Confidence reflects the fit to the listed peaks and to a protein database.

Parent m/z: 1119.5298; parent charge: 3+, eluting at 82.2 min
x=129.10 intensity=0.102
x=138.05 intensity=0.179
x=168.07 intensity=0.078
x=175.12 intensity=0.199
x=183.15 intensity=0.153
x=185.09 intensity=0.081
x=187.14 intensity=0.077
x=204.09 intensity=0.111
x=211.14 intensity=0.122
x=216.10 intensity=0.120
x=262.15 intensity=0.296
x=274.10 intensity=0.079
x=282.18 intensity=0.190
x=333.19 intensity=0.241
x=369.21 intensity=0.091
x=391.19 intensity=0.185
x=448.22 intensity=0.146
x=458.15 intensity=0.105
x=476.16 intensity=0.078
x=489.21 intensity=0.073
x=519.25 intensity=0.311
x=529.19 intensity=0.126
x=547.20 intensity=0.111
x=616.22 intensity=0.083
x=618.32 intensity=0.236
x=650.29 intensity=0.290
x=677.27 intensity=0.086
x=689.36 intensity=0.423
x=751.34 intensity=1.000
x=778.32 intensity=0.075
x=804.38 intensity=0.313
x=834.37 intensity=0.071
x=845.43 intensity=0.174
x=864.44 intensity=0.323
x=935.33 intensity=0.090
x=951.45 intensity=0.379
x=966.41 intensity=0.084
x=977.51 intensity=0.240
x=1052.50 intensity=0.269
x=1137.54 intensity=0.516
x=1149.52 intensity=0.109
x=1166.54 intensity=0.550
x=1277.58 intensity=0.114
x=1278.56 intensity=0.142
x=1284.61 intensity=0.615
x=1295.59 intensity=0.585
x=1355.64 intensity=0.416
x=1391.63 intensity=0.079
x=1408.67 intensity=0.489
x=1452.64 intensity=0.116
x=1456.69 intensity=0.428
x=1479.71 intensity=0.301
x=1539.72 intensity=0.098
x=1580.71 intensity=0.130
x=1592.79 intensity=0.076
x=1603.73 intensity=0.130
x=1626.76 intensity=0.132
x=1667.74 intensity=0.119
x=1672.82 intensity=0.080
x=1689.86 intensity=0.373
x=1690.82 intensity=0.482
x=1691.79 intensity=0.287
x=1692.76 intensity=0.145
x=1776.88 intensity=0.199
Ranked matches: {"MNKDGMTTSGTNTLQSPLALENTFDAGLDASR": "99%"}
Elemental formula: C138H226N40O53S2
Intensity explained: 52%
Bond coverage: 21 of 31
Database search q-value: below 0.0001
Order not shown by the fragments: M1-D4, G5-M6, T8-S9, G10-L14, G27-L28
Assigned peaks: 1295.59 (y12), 1166.54 (y11), 1408.67 (y13), 689.36 (y7), 951.45 (y9), 1689.86 (y16), 804.38 (y8), 1479.71 (y14), 262.15 (y2), 1052.50 (y10), 333.19 (y3), 618.32 (y6), 175.12 (y1), 1776.88 (y17), 282.18 (int(PLA)), 845.43 (y16(2+)), 183.15 (int(PL-28)), 448.22 (y4), 1278.56 (y12-17), 1580.71 (b15), 211.14 (int(PL)), 216.10 (y4-17(2+)), 1667.74 (b16), 1452.64 (b14), 1277.58 (y12-18), 1149.52 (y11-17), 1539.72 (b30-17(2+)), 369.21 (int(SPLA)), 677.27 (b6), 966.41 (b9), 185.09 (int(SP)), 1672.82 (y16-17), 1391.63 (y13-17), 1592.79 (y15), 778.32 (b7), 489.21 (b4), 834.37 (b16(2+))

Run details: This one is from Dicentrarchus labrax. The proteins had been digested by trypsin. The spectra were recorded on Orbitrap Exploris 480.